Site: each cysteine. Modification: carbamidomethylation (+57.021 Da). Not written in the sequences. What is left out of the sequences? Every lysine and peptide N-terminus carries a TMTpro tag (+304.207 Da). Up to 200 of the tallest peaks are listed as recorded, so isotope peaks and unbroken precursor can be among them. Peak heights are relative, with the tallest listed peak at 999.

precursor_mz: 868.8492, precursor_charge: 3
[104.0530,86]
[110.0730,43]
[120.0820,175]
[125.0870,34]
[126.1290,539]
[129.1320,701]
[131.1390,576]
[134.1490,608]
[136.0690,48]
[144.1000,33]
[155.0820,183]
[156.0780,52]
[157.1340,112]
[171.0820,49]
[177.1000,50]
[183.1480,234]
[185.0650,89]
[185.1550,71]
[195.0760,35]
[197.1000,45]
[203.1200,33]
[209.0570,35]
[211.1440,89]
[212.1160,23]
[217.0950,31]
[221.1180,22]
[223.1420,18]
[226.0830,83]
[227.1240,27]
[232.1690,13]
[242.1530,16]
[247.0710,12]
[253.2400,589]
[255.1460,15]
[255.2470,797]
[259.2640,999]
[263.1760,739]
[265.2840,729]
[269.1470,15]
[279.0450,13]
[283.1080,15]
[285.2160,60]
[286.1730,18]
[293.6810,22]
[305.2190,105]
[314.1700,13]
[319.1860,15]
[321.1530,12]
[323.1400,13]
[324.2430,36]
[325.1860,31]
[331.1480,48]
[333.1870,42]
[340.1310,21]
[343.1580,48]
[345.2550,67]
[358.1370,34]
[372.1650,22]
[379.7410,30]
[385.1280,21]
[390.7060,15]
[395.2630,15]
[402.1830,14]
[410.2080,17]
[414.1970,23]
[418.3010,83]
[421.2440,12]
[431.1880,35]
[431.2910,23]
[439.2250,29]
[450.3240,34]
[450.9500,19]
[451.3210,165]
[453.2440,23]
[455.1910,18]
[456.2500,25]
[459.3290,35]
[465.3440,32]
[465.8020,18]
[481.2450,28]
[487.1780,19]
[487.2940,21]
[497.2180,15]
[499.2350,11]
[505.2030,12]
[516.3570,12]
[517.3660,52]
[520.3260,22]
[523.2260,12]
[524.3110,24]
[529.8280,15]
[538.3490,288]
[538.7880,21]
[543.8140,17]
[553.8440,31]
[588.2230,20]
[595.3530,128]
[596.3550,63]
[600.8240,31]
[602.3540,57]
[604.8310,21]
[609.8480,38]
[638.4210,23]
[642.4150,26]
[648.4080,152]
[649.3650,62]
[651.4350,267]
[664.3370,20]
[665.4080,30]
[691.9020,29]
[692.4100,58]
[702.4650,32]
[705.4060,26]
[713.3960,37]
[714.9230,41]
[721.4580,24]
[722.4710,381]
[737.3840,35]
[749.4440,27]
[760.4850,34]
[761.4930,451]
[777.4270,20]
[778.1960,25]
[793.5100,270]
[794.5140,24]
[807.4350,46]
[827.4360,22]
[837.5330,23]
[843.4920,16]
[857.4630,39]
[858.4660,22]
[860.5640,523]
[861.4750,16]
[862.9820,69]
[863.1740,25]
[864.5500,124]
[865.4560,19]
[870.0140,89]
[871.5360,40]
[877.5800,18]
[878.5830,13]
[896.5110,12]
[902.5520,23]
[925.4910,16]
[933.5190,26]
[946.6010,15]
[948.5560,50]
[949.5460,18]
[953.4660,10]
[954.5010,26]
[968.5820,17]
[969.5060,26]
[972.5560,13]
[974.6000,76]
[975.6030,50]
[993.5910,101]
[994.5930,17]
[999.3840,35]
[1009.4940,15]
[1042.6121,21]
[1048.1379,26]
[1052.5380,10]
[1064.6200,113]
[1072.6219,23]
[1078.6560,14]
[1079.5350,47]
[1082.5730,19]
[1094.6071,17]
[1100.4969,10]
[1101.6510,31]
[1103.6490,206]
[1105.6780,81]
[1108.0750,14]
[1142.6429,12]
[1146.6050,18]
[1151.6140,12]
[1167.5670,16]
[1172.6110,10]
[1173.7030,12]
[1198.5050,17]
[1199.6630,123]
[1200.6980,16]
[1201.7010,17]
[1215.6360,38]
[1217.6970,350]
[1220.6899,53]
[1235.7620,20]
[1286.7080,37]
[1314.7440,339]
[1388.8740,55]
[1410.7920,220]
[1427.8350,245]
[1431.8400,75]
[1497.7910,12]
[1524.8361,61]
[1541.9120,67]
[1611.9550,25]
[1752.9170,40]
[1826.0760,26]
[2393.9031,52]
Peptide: IVMLVNENPLLAEAAALSK
Reliability: almost certain
PTMs: only the fixed ones
Theoretical neutral mass: 2603.5217 Da
Mass error: +1.5 ppm
Backbone bonds with an ion: 18 of 18
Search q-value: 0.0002
Observed mass: 2603.526 Da
Order not shown by the fragments: none
Fragment annotation: 451.3210 (y1+); 538.3490 (y2+); 651.4350 (y3+); 722.4710 (y4+); 793.5100 (y5+); 864.5500 (y6+); 993.5910 (y7+); 1064.6200 (y8+); 418.3010 (b1+); 517.3660 (b2+); 648.4080 (b3+); 761.4930 (b4+); 860.5640 (b5+); 974.6000 (b6+); 1103.6490 (b7+); 1217.6970 (b8+); 1314.7440 (b9+); 1427.8350 (b10+); 1611.9550 (b12+); 524.3110 (y8-NH3++); 1199.6630 (b8-H2O+); 1410.7920 (b10-NH3+); 863.1740 (parent-NH3+++); 314.1700 (int LAE); 325.1860 (int NPL); 358.1370 (int NEN); 395.2630 (int PLLA); 455.1910 (int NENP); 104.0530 (Imm-M); 126.1290 (reporter); 129.1320 (reporter); 131.1390 (reporter); 134.1490 (reporter); 794.5140 (y5+ iso1); 975.6030 (b6+ iso1); 994.5930 (y7+ iso1)

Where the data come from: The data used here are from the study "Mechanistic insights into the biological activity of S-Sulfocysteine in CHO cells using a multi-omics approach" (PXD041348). Species sampled: Cricetulus griseus. The sample: run type: fraction series; strain: CHO-K1 GS; material: cells; extract: tryptic peptides, high pH reversed-phase fraction; fraction: fraction 4. Digestion of the proteins employed trypsin. The measurements were made on timsTOF Pro.